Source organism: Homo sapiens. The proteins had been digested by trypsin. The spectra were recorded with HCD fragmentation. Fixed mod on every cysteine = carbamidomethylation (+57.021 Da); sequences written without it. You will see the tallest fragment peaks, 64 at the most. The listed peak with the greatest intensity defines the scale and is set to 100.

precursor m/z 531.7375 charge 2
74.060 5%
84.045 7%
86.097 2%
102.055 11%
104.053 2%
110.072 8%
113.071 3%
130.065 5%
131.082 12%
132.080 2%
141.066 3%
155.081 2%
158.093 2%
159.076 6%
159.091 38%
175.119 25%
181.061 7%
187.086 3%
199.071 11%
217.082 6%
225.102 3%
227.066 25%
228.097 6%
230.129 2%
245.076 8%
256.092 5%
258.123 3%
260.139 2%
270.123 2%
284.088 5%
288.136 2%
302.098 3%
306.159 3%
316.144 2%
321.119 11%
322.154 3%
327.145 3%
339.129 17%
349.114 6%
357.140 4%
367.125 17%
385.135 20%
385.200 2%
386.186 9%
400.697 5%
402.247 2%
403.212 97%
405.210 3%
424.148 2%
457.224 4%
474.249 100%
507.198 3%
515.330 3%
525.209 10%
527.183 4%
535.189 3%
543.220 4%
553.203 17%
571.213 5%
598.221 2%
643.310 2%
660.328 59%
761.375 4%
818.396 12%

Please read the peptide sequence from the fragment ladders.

Precursor at m/z 531.7375 and 2+, hence neutral mass 1061.460 Da.

y ions: C-terminus first, starting mass water plus a proton (19.018):
y1 175.119: +156.101 = R
y2 306.159: +131.040 = M
y3 403.212: +97.053 = P
y4 474.249: +71.037 = A
y5 660.328: +186.079 = W
y6 761.375: +101.047 = T
y7 818.396: +57.021 = G
Going from the last y ion to the whole peptide (MH+): 244.07 = possibly D + E, or M(+15.99) + P

Series: b; read from: N-terminus; start: a proton (1.007):
b2 245.076: +244.069 = possibly D + E, or M(+15.99) + P
b3 302.098: +57.022 = G

These steps get as far as {244.069}GTWAPMR, leaving the gaps open.

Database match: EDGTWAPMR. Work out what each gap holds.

ED weighs 244.070, for the gap of 244.069.
Total: 1061.460 Da calculated, 1061.460 Da from the precursor.

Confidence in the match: near certain, 99%
Peaks accounted for:
- 74.060: imm. T
- 84.045: imm. E-H2O
- 102.055: a1+
- 104.053: imm. M
- 131.082: int(GT-CO)
- 141.066: int(GT-H2O)
- 158.093: y1-NH3+
- 159.076: int(GT)
- 159.091: imm. W
- 175.119: y1+
- 217.082: a2+
- 227.066: b2-H2O+
- 230.129: int(WA-CO)
- 245.076: b2+
- 258.123: int(WA)
- 260.139: int(TW-CO)
- 270.123: int(TW-H2O)
- 284.088: b3-H2O+
- 288.136: int(TW)
- 302.098: b3+
- 306.159: y2+
- 322.154: y5-NH3++
- 385.135: b4-H2O+
- 385.200: y3-H2O+
- 386.186: y3-NH3+
- 400.697: y7-H2O++
- 403.212: y3+
- 457.224: y4-NH3+
- 474.249: y4+
- 571.213: b5-H2O+
- 660.328: y5+
- 761.375: y6+
- 818.396: y7+